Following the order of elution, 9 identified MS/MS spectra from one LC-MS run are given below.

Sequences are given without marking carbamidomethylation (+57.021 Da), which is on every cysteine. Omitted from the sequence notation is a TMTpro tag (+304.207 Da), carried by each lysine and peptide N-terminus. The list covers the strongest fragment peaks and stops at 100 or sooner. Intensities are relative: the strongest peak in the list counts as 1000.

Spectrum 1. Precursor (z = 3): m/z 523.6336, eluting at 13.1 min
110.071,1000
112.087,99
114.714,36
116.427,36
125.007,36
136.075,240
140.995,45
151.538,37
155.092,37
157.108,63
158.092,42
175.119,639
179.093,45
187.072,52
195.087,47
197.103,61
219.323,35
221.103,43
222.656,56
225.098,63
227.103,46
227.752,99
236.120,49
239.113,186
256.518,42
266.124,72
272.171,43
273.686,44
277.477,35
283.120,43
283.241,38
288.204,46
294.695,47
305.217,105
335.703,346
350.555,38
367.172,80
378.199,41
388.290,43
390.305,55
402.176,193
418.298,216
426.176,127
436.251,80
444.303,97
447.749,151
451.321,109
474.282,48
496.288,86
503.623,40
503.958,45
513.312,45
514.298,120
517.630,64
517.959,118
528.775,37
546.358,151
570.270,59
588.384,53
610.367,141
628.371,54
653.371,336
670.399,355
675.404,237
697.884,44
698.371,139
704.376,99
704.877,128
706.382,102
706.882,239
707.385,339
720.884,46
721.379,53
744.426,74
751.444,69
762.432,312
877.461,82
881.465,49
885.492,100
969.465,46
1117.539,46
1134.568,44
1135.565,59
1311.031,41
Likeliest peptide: IQESHPELRR
Certainty: 99%
Next best: none found
Mods: only the fixed ones
Mass error: +2.2 ppm
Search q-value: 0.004
Residues whose order the peaks leave open: P6-E7, L8-R9
Annotation:
110.071 → H immonium
112.087 → R-NH3 immonium
157.108 → y1-H2O
158.092 → y1-NH3
175.119 → y1
197.103 → internal-SH-CO
222.656 → y3 2+
225.098 → internal-SH
227.103 → internal-PE
305.217 → intact tag
335.703 → y5 2+
390.305 → a1
418.298 → b1
444.303 → y3
447.749 → y7 2+
496.288 → internal-PELR
517.630 → prec-H2O 3+
517.959 → prec-NH3 3+
546.358 → b2
653.371 → y5-NH3
670.399 → y5
675.404 → b3
697.884 → b9 2+
744.426 → b4-H2O
762.432 → b4
877.461 → y7-NH3
1134.568 → y9-NH3
1135.565 → y9-NH3 isotope

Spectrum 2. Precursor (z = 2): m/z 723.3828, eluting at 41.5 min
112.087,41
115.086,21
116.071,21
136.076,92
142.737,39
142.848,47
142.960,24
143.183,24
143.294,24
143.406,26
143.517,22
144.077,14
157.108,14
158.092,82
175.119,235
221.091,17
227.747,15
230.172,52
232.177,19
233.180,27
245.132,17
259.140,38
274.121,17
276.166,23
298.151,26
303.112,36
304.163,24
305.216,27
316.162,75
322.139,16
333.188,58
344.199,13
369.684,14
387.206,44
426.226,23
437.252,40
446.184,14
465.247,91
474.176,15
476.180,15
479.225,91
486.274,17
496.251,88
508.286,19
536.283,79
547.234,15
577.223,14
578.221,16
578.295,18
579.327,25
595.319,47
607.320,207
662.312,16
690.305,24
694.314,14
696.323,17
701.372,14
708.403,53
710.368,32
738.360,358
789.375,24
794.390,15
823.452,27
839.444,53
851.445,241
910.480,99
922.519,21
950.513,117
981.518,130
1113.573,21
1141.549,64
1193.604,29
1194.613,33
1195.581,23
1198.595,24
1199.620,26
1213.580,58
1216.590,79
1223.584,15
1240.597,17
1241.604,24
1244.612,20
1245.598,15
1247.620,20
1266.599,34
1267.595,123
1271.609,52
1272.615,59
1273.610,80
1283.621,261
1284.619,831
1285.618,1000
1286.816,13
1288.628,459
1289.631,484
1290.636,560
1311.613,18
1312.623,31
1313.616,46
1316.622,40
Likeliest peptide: CAAMLVYGTR
Certainty: 99%
Next best: none found
Mods: only the fixed ones
Mass error: +1.3 ppm
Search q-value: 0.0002
Residues whose order the peaks leave open: none
Annotation:
112.087 → R-NH3 immonium
136.076 → Y immonium
157.108 → y1-H2O
158.092 → y1-NH3
175.119 → y1
259.140 → y2-NH3
274.121 → internal-AAM
276.166 → y2
305.216 → intact tag
316.162 → y3-NH3
322.139 → internal-YGT
333.188 → y3
344.199 → internal-MLV
387.206 → internal-AAML
437.252 → a1
465.247 → b1
479.225 → y4-NH3
496.251 → y4
508.286 → a2
536.283 → b2
578.295 → y5-NH3
579.327 → a3
595.319 → y5
607.320 → b3
708.403 → y6
710.368 → a4
738.360 → b4
823.452 → a5
839.444 → y7
851.445 → b5
910.480 → y8
922.519 → a6
950.513 → b6
981.518 → y9
1113.573 → b7

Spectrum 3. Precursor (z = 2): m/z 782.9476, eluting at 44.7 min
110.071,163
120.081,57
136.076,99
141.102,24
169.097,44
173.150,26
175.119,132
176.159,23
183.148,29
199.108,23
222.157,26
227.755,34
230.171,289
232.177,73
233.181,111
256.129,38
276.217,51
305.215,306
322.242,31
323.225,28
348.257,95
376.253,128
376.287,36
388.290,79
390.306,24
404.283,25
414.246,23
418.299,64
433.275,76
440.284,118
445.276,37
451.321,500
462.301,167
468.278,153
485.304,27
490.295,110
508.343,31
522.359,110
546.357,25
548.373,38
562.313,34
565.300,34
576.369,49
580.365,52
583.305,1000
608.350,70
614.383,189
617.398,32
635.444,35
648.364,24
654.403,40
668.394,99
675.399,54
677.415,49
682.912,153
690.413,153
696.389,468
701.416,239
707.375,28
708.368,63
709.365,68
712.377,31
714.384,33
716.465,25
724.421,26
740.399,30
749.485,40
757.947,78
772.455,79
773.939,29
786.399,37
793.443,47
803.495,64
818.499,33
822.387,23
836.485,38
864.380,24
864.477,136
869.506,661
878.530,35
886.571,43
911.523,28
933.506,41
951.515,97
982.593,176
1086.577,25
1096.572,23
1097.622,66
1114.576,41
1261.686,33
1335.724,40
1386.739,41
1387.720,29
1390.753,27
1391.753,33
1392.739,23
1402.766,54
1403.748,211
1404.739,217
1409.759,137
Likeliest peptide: YDLPASYK
Certainty: 99%
Next best: none found
Mods: only the fixed ones
Mass error: +0.8 ppm
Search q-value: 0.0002
Residues whose order the peaks leave open: none
Annotation:
136.076 → Y immonium
141.102 → internal-PA-CO
169.097 → internal-PA
256.129 → internal-PAS
305.215 → intact tag
440.284 → a1
451.321 → y1
468.278 → b1
565.300 → b2-H2O
583.305 → b2
614.383 → y2
668.394 → a3
696.389 → b3
701.416 → y3
772.455 → y4
773.939 → prec-H2O 2+
793.443 → b4
836.485 → a5
864.477 → b5
869.506 → y5
933.506 → b6-H2O
951.515 → b6
982.593 → y6
1086.577 → a7
1096.572 → b7-H2O
1097.622 → y7
1114.576 → b7

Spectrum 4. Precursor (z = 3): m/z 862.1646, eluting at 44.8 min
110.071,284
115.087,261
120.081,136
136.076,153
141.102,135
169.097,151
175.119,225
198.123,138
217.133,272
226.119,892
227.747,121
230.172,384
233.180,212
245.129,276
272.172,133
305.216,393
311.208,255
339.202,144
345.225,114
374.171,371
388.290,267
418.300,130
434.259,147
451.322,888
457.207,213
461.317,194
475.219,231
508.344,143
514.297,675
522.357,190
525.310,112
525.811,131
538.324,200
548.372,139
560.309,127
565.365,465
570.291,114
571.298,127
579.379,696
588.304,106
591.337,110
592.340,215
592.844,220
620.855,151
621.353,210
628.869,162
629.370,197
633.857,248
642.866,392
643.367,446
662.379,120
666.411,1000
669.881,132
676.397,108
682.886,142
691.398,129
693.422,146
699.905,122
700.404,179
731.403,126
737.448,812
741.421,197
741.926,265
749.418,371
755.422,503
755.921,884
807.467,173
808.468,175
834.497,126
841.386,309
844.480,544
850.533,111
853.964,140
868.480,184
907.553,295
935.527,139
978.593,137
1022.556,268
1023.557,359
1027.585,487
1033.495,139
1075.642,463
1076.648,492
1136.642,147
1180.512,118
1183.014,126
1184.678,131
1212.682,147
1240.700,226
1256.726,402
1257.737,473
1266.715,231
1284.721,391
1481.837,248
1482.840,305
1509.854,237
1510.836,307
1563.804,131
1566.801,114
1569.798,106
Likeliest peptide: RPLSGPDVGTPQPAGLASGAK
Certainty: 99%
Next best: none found
Mods: only the fixed ones
Mass error: +3.5 ppm
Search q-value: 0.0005
Residues whose order the peaks leave open: P2-D7, V8-G9
Annotation:
226.119 → internal-PAG
305.216 → intact tag
339.202 → internal-PAGL
451.322 → y1
461.317 → b1
514.297 → b7 2+
522.357 → y2
538.324 → y9 2+
579.379 → y3
592.340 → b9 2+
592.844 → b9 2+ isotope
633.857 → b10-H2O 2+
642.866 → b10 2+
643.367 → b10 2+ isotope
666.411 → y4
682.886 → b11-NH3 2+
691.398 → b11 2+
737.448 → y5
755.422 → b12 2+
755.921 → b12 2+ isotope
850.533 → y6
907.553 → y7
978.593 → y8
1023.557 → b19-NH3 2+
1027.585 → b7
1075.642 → y9
1076.648 → y9 isotope
1256.726 → a10
1257.737 → a10 isotope
1266.715 → b10-H2O
1284.721 → b10

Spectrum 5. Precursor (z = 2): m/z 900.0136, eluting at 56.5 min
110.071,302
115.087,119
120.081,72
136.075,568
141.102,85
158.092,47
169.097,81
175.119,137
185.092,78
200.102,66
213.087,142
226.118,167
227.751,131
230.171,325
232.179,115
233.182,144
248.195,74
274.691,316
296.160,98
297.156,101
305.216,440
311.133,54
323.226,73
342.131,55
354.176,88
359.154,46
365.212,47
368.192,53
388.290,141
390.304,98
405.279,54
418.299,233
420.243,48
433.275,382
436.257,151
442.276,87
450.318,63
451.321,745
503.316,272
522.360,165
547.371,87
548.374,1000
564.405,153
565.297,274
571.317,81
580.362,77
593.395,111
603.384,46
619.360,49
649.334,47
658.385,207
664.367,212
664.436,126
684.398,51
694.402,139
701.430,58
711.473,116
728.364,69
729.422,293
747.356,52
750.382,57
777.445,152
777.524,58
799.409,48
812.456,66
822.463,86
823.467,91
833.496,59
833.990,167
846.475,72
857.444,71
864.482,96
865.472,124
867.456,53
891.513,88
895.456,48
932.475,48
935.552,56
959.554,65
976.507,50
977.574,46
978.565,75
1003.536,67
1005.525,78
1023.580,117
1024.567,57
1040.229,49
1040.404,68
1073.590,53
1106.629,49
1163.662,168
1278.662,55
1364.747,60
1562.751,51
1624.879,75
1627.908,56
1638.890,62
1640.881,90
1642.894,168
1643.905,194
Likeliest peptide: MEVISLQNEK
Certainty: 99%
Next best: none found
Mods: only the fixed ones
Mass error: -1.6 ppm
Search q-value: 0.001
Residues whose order the peaks leave open: none
Annotation:
305.216 → intact tag
436.257 → b1
451.321 → y1
565.297 → b2
580.362 → y2
664.367 → b3
694.402 → y3
777.445 → b4
822.463 → y4
823.467 → y4 isotope
846.475 → b5-H2O
864.482 → b5
891.513 → prec-NH3 2+
935.552 → y5
959.554 → b6-H2O
977.574 → b6

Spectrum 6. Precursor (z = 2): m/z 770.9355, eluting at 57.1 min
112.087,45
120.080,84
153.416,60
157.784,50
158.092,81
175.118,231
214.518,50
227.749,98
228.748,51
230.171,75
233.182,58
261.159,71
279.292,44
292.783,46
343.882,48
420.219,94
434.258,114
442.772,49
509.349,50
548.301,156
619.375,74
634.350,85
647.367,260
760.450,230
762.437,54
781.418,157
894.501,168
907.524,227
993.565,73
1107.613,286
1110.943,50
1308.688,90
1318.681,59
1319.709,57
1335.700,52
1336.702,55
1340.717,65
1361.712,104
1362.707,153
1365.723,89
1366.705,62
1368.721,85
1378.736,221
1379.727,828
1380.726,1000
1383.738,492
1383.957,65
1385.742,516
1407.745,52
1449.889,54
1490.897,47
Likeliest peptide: ENVLFLTSGTR
Certainty: 99%
Next best: none found
Mods: only the fixed ones
Mass error: -1.1 ppm
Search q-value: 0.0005
Residues whose order the peaks leave open: L6-T7, S8-T10
Annotation:
112.087 → R-NH3 immonium
120.080 → F immonium
158.092 → y1-NH3
175.118 → y1
420.219 → y4
434.258 → b1
548.301 → b2
619.375 → a3
634.350 → y6
647.367 → b3
760.450 → b4
781.418 → y7
894.501 → y8
907.524 → b5
993.565 → y9
1107.613 → y10

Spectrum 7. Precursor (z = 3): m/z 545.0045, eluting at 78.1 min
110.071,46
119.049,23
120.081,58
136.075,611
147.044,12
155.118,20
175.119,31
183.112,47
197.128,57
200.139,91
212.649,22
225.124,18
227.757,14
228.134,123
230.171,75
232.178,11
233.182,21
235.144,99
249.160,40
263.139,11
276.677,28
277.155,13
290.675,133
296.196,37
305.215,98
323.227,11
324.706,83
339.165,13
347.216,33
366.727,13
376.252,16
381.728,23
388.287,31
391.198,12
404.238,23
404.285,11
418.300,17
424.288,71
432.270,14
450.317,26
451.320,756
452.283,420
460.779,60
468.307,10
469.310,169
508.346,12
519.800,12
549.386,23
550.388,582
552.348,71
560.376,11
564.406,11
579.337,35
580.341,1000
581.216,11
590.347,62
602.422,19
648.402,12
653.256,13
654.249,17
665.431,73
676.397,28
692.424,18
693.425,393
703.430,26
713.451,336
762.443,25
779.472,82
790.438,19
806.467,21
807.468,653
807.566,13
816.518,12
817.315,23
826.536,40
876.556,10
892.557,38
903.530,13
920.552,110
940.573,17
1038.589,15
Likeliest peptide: FQINIYVK
Certainty: 99%
Next best: none found
Mods: only the fixed ones
Mass error: +1.3 ppm
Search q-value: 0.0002
Residues whose order the peaks leave open: none
Annotation:
120.081 → F immonium
136.075 → Y immonium
200.139 → internal-IN-CO
228.134 → internal-IN
235.144 → internal-YV-CO
249.160 → internal-IY-CO
263.139 → internal-YV
277.155 → internal-IY
305.215 → intact tag
391.198 → internal-NIY
424.288 → a1
451.320 → y1
452.283 → b1
550.388 → y2
552.348 → a2
580.341 → b2
665.431 → a3
676.397 → b3-NH3
693.425 → b3
713.451 → y3
779.472 → a4
790.438 → b4-NH3
807.468 → b4
826.536 → y4
892.557 → a5
903.530 → b5-NH3
920.552 → b5
940.573 → y5

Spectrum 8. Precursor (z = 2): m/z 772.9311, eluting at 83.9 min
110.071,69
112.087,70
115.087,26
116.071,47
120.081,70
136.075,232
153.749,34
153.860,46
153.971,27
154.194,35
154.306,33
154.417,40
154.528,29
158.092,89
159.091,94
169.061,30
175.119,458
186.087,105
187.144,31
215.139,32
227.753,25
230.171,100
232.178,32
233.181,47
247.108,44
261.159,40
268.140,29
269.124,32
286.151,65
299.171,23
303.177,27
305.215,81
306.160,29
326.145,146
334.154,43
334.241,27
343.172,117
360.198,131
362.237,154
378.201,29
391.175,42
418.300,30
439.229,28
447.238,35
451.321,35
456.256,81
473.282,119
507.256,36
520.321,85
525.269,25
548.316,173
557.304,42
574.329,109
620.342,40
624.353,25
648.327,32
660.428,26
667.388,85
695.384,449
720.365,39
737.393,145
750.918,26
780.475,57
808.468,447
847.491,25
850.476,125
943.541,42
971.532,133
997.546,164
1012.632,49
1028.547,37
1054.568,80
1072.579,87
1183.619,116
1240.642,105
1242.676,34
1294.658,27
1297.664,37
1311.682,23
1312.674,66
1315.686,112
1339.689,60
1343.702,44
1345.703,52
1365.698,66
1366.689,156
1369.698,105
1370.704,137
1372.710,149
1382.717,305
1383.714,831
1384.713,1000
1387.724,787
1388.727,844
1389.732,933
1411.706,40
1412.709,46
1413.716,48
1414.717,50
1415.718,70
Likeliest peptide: GWFLYTLGQR
Certainty: 99%
Next best: none found
Mods: only the fixed ones
Mass error: +0.3 ppm
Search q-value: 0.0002
Residues whose order the peaks leave open: none
Annotation:
112.087 → R-NH3 immonium
120.081 → F immonium
136.075 → Y immonium
158.092 → y1-NH3
159.091 → W immonium
175.119 → y1
286.151 → y2-NH3
299.171 → internal-LGQ
303.177 → y2
305.215 → intact tag
334.241 → a1
343.172 → y3-NH3
360.198 → y3
362.237 → b1
378.201 → internal-LYT
447.238 → internal-WFL
456.256 → y4-NH3
473.282 → y4
520.321 → a2
525.269 → internal-FLYT
548.316 → b2
557.304 → y5-NH3
574.329 → y5
667.388 → a3
695.384 → b3
720.365 → y6-NH3
737.393 → y6
780.475 → a4
808.468 → b4
850.476 → y7
943.541 → a5
971.532 → b5
997.546 → y8
1054.568 → b6-H2O
1072.579 → b6
1183.619 → y9
1242.676 → b8

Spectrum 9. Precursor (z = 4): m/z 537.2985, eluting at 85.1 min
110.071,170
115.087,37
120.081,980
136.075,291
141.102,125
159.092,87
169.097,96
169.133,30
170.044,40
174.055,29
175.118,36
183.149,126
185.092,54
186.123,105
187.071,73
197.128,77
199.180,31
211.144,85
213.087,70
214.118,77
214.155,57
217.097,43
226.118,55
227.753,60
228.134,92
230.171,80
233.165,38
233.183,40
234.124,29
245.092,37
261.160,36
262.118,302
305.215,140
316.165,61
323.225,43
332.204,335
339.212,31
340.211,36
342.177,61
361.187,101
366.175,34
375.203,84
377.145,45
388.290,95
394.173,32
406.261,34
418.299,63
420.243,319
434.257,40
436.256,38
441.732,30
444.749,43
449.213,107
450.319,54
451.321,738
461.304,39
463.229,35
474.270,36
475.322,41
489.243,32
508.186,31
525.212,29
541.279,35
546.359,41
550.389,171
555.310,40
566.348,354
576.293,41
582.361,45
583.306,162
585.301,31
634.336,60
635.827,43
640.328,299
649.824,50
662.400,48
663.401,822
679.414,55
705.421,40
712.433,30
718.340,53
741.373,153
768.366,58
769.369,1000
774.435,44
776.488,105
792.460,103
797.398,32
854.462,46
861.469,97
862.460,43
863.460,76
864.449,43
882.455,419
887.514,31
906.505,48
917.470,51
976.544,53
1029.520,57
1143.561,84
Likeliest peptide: DYGEIFNVQLPDK
Certainty: 99%
Next best: none found
Mods: only the fixed ones
Mass error: +2.1 ppm
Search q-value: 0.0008
Residues whose order the peaks leave open: V8-Q9
Annotation:
120.081 → F immonium
136.075 → Y immonium
183.149 → internal-LP-CO
185.092 → internal-PD-CO
186.123 → internal-NV-CO
187.071 → internal-GE
211.144 → internal-LP
213.087 → internal-PD
214.118 → internal-NV
228.134 → internal-VQ
233.165 → internal-IF-CO
234.124 → internal-FN-CO
261.160 → internal-IF
262.118 → internal-FN
305.215 → intact tag
332.204 → y3 2+
342.177 → internal-NVQ
361.187 → internal-FNV
375.203 → internal-IFN
420.243 → b1
451.321 → y1
474.270 → internal-IFNV
555.310 → a2
566.348 → y2
583.306 → b2
640.328 → b3
663.401 → y3
741.373 → a4
769.369 → b4
776.488 → y4
854.462 → a5
864.449 → b5-H2O
882.455 → b5
887.514 → y5-NH3
1029.520 → b6
1143.561 → b7

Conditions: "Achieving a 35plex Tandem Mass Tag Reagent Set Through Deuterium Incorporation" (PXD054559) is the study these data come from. Taxonomy: Homo sapiens. The enzyme used for digestion was trypsin. The method of fragmentation was HCD.